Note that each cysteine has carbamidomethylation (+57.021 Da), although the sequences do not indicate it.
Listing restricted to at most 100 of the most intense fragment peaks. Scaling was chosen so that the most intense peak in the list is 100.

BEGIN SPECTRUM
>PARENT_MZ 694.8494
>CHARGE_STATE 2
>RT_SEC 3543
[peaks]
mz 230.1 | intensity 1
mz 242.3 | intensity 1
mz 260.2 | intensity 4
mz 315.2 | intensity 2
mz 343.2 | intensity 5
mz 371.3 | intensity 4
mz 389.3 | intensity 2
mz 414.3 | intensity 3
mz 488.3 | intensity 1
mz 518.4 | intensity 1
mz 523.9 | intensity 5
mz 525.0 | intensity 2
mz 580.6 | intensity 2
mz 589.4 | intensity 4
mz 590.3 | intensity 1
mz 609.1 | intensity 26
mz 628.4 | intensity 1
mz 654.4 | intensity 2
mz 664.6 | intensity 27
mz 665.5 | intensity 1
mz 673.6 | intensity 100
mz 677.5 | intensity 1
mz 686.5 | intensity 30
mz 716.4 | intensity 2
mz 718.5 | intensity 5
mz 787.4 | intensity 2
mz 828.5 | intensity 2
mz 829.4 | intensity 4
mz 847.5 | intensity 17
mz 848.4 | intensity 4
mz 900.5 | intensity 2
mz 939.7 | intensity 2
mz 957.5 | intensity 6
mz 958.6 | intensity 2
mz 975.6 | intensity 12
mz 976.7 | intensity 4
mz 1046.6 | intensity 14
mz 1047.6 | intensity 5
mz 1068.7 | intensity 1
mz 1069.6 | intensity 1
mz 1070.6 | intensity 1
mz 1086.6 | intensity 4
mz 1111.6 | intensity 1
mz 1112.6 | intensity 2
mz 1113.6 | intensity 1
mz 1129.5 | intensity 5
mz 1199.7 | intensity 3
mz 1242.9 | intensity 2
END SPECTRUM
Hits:
1. [+43.0058]-EGIAKEEAEELK 90%
Modifications: carbamylation on the N-terminus
Chemical formula: C58H97N15O24
Monoisotopic mass: 1387.6831 Da
Mass error: +0.8 ppm
Bonds covered: 10 of 11
From protein: Large ribosomal subunit protein bL12 (rplL, P02394)
Location: 99-110
Fragment ions:
- 609.1: y11^2
- 847.5: y7
- 1046.6: y9
- 975.6: y8
- 957.5: y8-H2O
- 718.5: y6
- 1047.6: y9 M+1
- 523.9: y9^2
- 343.2: b3
- 1129.5: b10
- 260.2: y2
- 976.7: y8 M+1
- 848.4: y7 M+1
- 829.4: y7-H2O
- 589.4: y5
- 371.3: y3-H2O
- 414.3: b4
- 1199.7: y11-NH3
- 580.6: y10^2
- 1112.6: b10-NH3
- 389.3: y3
- 590.3: y5 M+1
- 1113.6: b10-NH3 M+1
- 1111.6: b10-H2O
- 518.4: y4

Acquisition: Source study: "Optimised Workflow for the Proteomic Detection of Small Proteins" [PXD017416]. The biological source of the sample is Bacillus subtilis subsp. subtilis str. 168. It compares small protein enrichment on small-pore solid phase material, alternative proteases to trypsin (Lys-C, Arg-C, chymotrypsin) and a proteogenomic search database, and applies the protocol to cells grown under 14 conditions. Recorded for this sample: strain: 168 trp+; material: cells; extract: Lys-C digest; method: LTQ Orbitrap Elite, CID. Enzymatic digestion was performed using trypsin. How were the ions fragmented? By CID. Low-resolution MS/MS; allow 0.5 m/z on fragment masses.